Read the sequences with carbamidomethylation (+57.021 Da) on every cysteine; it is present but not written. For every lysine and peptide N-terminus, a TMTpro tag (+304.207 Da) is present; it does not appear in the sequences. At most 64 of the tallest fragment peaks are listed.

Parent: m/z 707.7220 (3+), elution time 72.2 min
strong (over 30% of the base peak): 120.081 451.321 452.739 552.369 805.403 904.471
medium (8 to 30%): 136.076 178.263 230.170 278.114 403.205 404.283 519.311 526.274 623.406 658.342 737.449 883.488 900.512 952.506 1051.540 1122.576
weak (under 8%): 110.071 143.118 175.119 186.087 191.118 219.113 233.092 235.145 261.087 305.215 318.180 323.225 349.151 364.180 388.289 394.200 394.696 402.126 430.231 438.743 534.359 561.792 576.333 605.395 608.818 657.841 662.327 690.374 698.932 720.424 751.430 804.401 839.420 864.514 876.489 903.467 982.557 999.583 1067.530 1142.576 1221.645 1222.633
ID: VDGNDVFAVYNATK (0.99)
Chemical formula: C83[13C]14H151N19[15N]4O29 | Calculated mass: 2120.1399 Da | Precursor error: +2.0 ppm | Backbone bonds with an ion: 13 of 13 | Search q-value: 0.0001 | Observed mass: 2120.144 Da
Fragment assignments: 120.081 immonium F | 136.076 immonium Y | 186.087 internal-NA | 191.118 internal-FA-CO | 219.113 internal-FA | 278.114 internal-YN | 305.215 cleaved tag | 318.180 internal-VFA | 349.151 internal-YNA | 402.126 internal-DGND | 404.283 b1+ | 451.321 y1+ | 519.311 b2+ | 534.359 y2-H2O+ | 552.369 y2+ | 576.333 b3+ | 605.395 y3-H2O+ | 623.406 y3+ | 690.374 b4+ | 720.424 y4-NH3+ | 737.449 y4+ | 805.403 b5+ | 883.488 y5-NH3+ | 900.512 y5+ | 904.471 b6+ | 982.557 y6-NH3+ | 999.583 y6+ | 1051.540 b7+ | 1122.576 b8+ | 1221.645 b9+

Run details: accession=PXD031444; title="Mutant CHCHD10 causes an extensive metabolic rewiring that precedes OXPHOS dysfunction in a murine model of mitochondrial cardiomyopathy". In terms of species, the sample is from Mus musculus. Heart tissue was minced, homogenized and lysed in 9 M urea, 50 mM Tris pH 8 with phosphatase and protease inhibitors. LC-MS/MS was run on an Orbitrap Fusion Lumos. Enzyme: trypsin. Instrument: Orbitrap Fusion Lumos; fragmentation: HCD.